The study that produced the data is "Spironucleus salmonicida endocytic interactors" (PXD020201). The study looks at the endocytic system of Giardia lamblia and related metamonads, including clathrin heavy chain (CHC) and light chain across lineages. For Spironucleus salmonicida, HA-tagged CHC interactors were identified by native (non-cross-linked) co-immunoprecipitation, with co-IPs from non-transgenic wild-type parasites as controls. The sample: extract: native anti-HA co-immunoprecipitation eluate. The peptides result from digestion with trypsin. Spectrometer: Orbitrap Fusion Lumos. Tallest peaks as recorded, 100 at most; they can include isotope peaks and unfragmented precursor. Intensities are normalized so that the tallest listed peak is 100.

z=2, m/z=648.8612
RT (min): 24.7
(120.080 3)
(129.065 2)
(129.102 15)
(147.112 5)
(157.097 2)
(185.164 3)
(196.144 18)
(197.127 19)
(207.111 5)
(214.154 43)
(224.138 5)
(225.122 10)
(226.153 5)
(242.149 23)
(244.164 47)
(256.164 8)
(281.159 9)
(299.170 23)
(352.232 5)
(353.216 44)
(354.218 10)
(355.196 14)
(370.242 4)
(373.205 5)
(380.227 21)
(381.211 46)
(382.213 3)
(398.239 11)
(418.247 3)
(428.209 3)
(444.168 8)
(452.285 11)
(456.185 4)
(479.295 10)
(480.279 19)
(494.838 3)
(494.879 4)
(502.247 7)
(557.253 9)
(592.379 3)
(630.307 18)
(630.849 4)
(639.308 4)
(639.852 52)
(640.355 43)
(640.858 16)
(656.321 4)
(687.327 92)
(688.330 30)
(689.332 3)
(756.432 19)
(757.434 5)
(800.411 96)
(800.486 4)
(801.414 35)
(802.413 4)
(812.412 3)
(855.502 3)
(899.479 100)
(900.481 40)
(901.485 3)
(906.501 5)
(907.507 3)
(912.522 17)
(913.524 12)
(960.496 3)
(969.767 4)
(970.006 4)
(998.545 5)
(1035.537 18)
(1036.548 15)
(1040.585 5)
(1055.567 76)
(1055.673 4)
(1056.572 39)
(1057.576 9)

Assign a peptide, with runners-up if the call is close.
  QLGVVLGGAEEPK (very strong)

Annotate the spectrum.
y9 at 899.479; y8 at 800.411; y7 at 687.327; y11 at 1055.567; parent-18^2 at 639.852; y2 at 244.164; b4-17 at 381.211; parent-18^2+i at 640.355; a2 at 214.154; y9+i at 900.481; y11+i at 1056.572; y8+i at 801.414; y7+i at 688.330; b3 at 299.170; b2 at 242.149; b4-18 at 380.227; b5-17 at 480.279; b11-18 at 1035.537; y6 at 630.307; parent-18^2+2i at 640.858; y1-18 at 129.102; b11-18+i at 1036.548; y3-18 at 355.196; b4 at 398.239; b5-18 at 479.295; b2-17 at 225.122; y11+2i at 1057.576; b3-18 at 281.159; int GVV at 256.164; y4 at 502.247; y1 at 147.112; b2-18 at 224.138; y10 at 998.545; y2-18 at 226.153; b10-18 at 906.501; y3 at 373.205; a4 at 370.242; y8+2i at 802.413; b4-17+i at 382.213; y7+2i at 689.332; y9+2i at 901.485; b10-18+i at 907.507; b6-18 at 592.379; int GA at 129.065; int GV at 157.097

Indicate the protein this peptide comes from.
Flagellar C1a complex subunit C1a-32 (SS50377_13035, V6LRJ0), residues 163 to 175.

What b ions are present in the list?
b2, b3 and b4.